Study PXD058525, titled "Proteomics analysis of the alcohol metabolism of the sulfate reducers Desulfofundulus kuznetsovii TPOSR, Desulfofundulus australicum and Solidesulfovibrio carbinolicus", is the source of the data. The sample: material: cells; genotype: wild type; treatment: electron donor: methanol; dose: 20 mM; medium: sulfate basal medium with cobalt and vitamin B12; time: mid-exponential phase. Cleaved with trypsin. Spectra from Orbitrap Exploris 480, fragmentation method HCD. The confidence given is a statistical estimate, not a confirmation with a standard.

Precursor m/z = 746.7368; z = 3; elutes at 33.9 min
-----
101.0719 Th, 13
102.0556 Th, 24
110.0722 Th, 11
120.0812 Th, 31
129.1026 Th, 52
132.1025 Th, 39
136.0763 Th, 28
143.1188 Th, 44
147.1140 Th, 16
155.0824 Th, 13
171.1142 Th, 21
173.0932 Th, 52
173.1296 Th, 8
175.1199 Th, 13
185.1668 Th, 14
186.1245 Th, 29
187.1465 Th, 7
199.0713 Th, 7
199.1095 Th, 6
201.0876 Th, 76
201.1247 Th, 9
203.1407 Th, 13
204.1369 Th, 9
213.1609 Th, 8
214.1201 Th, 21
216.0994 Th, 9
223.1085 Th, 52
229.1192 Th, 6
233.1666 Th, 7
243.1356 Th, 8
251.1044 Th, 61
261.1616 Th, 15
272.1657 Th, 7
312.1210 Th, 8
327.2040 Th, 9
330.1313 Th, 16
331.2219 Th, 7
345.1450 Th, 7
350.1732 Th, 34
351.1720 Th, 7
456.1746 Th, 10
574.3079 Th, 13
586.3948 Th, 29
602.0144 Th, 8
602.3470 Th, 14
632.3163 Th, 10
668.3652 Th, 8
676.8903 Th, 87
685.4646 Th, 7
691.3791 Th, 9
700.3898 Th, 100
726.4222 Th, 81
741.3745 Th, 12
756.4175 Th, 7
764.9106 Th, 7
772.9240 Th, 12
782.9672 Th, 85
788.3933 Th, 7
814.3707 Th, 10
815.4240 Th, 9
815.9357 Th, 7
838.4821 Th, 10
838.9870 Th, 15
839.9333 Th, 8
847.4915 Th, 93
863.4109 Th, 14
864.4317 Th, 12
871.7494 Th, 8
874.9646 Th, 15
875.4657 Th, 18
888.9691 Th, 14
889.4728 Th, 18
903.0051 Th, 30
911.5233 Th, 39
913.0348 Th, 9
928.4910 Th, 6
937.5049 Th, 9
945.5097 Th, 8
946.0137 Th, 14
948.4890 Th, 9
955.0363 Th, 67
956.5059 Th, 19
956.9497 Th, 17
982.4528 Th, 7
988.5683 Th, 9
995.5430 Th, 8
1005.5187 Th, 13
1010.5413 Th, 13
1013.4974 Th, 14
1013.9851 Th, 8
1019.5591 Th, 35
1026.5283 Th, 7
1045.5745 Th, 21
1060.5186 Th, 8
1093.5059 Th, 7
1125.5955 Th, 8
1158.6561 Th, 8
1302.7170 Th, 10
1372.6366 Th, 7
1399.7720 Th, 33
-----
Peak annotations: {"y1": 175.1199, "y2": 331.2219, "y4": 574.3079, "y11++": 676.8903, "y12++": 726.4222, "y13++": 782.9672, "y14++": 847.4915, "y15++": 911.5233, "y16++": 955.0363, "y17++": 1019.5591, "b2": 201.0876, "b3": 330.1313, "y8-NH3": 1026.5283, "y9-NH3": 1125.5955, "y14-H2O++": 838.4821, "y15-NH3++": 903.0051, "y17-H2O++": 1010.5413, "b3-H2O": 312.1210, "a2": 173.0932, "internal-ESQ": 345.1450, "immonium Q": 101.0719, "immonium E": 102.0556, "y14-H2O++ isotope": 838.9870}
Top candidate: AEESQEIVPIVILQDNERR
Assignment confidence: 0.99
Not ruled out: -
PTMs: none | Calculated monoisotopic mass: 2237.1652 Da | Error: +10.4 ppm | Intensity explained: 40% | Cleavages seen: 10 of 18 | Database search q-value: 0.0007 | Protein: histidine kinase (C3Y92_05210, A0A4V0YQL0) | Location: 912-930 | Precursor neutral mass: 2237.189 Da | Order taken from the database: A1-E2, P9-D15, N16-E17